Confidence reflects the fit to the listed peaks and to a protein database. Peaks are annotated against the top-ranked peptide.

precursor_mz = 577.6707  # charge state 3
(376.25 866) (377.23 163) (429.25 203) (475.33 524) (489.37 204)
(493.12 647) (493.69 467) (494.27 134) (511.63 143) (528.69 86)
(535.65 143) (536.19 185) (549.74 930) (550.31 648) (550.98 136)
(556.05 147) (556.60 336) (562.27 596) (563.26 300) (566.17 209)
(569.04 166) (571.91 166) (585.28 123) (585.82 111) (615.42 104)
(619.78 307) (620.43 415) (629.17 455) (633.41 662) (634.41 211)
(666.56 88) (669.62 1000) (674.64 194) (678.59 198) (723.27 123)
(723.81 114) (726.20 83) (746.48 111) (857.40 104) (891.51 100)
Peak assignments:
376.25	y1 +K[+229.1629]
475.33	y2 +V
562.27	y3 +S
633.41	y4 +A
746.48	y5 +L
857.40	b5
493.12	b6(2+) +Q
549.74	b7(2+) +L
629.17	b9(2+) +AS
678.59	b10(2+) +V
615.42	y4-18
585.28	b8(2+) or a3
571.91	p-18(3+)
377.23	y1 iso1
634.41	y4 iso1
Peptide call: [+229.1629]-VHFEDQLASVK[+229.1629]
Match confidence: 99%
Intensity explained: 49%
Backbone bonds with an ion: 6 of 10
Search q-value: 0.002
From protein: Isocitrate lyase (aceA, P0A9G6)
Residues: 183-193
Observed mass: 1729.990 Da
Peptide ends: one end was not made by the enzyme
Stretches of unproven order: V1-D5

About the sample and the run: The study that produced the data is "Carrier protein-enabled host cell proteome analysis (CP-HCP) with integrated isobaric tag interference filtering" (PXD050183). Source organism: Escherichia coli. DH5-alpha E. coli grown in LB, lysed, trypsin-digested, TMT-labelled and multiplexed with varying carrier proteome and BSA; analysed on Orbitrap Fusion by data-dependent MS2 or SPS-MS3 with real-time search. Recorded for this sample: strain: DH5-alpha; material: cell lysate digest; medium: LB broth. Proteolytic enzyme: trypsin. Instrument: Orbitrap Fusion, CID. Fragment m/z values are accurate only to about 0.5.